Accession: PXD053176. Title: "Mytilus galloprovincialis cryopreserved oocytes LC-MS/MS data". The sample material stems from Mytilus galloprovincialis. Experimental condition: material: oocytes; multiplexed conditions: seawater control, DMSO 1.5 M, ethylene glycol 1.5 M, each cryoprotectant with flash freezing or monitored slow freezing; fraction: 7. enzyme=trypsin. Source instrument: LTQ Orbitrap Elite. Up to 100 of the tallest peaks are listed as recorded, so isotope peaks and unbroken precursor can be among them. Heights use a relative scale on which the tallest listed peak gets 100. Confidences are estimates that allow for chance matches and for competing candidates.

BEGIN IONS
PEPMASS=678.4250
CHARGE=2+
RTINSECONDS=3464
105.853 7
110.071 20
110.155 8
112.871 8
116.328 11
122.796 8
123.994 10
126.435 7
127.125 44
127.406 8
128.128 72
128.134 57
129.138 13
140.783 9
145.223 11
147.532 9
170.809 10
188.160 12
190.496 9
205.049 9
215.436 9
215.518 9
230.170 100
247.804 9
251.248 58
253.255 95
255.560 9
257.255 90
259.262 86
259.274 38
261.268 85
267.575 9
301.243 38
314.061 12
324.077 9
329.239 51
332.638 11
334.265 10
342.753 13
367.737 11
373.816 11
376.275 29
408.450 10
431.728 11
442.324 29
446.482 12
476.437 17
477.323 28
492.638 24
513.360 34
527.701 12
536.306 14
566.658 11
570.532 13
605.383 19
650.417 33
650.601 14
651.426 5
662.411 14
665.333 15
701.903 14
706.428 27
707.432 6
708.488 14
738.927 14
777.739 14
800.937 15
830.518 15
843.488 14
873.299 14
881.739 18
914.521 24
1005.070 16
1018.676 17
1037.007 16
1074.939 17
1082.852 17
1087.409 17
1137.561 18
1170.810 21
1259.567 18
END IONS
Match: (tmt)-VLAHTQTK(tmt) (very strong)
Monoisotopic mass: 1354.8338 Da | Share of listed intensity explained: 36% | Bonds covered: 7 of 7 | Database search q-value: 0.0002 | Taxon: Mytilus galloprovincialis | Measured neutral mass: 1354.835 Da
Labelled peaks: 110.071 immonium H | 127.125 reporter ion | 128.128 reporter ion | 128.134 reporter ion | 129.138 reporter ion | 230.170 cleaved tag | 301.243 a1 | 329.239 b1 | 376.275 y1 | 442.324 b2 | 477.323 y2 | 513.360 b3 | 605.383 y3 | 650.417 b4 | 651.426 b4 13C | 706.428 y4 | 707.432 y4 13C | 843.488 y5 | 914.521 y6